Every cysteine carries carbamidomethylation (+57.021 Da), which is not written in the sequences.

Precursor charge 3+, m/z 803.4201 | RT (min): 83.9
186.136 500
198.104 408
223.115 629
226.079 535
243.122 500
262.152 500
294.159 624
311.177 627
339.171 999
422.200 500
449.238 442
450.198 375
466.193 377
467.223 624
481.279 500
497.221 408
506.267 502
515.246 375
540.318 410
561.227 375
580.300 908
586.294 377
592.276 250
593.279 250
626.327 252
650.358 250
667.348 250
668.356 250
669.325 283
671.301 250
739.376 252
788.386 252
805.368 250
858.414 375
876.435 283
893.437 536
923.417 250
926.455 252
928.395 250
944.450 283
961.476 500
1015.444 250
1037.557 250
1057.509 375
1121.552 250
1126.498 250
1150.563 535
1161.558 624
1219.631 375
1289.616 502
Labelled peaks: 226.079 = b2 | 311.177 = a3 | 339.171 = b3 | 450.198 = b4-17 | 467.223 = b4 | 580.300 = b5 | 805.368 = b7-17 | 876.435 = b8-17 | 893.437 = b8 | 944.450 = y9-17 | 961.476 = y9 | 1057.509 = y10-17 | 1161.558 = y11 | 1289.616 = y12
Candidate: [-17.0265]-QNIQLNQALIQSLENAQGLMAK (probable)
Modifications: cyclisation to pyroglutamate on the N-terminus | Theoretical neutral mass: 2407.2529 Da | Mass error: -6.0 ppm | Share of listed intensity explained: 36% | Bond coverage: 8 of 21 | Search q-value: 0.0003 | From protein: Chaperone protein ClpB (clpB, P71404) | Protein positions: 81-102 | Taxon: Helicobacter pylori | Observed mass: 2407.238 Da | Residues whose order the peaks leave open: Q1-N2, N6-A8, S12-L13, E14-K22

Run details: Recorded for this sample: organism: Helicobacter pylori. Peptides were generated by digestion with trypsin.